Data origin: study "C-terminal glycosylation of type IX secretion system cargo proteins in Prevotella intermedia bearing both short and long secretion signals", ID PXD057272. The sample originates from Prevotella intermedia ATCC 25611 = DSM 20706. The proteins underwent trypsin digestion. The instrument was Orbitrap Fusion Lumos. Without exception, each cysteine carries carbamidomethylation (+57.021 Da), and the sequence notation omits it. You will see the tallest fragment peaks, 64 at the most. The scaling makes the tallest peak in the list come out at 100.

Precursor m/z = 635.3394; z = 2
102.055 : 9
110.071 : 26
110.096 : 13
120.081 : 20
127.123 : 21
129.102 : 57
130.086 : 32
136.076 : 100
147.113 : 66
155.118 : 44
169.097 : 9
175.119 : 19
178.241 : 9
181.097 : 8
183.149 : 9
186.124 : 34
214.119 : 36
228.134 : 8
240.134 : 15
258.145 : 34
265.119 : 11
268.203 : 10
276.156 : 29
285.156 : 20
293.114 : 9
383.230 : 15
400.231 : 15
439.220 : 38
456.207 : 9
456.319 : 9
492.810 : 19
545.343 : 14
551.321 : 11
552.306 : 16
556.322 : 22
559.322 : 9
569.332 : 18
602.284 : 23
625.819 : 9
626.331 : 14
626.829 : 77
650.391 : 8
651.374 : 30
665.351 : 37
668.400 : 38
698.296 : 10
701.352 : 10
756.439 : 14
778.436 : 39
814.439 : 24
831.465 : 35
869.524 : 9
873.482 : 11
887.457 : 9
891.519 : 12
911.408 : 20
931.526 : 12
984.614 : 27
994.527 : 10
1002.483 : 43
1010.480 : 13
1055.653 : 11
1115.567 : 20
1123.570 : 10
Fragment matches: 147.113 y1 +K; 276.156 y2 +E; 439.220 y3 +Y; 602.284 y4 +Y; 701.352 y5 +V; 887.457 y7 +SV; 1002.483 y8 +D; 1115.567 y9 +L; 155.118 b1 +[Delta:H(2)C(2)]-K; 268.203 b2 +L; 383.230 b3 +D; 569.332 b5 +SV; 668.400 b6 +V; 831.465 b7 +Y; 994.527 b8 +Y; 1123.570 b9 +E; 129.102 y1-H2O; 130.086 y1-NH3; 258.145 y2-H2O; 551.321 b5-H2O; 552.306 b5-NH3; 650.391 b6-H2O; 651.374 b6-NH3; 814.439 b7-NH3; 127.123 a1; 626.331 precursor-H2O(2+); 626.829 precursor-NH3(2+); 265.119 internal-YE-CO; 293.114 internal-YE; 102.055 immonium E; 136.076 immonium Y
Rank 1: [Delta:H(2)C(2)]-KLDSVVYYEK [probable]
Modified residues: an acetaldehyde adduct on the N-terminus
Share of listed intensity explained: 61%
Cleavages seen: 8 of 9
Protein match: DNA-directed RNA polymerase subunit beta' (rpoC, A0A2G9IHY2)
Location: 130-139
Observed mass: 1268.664 Da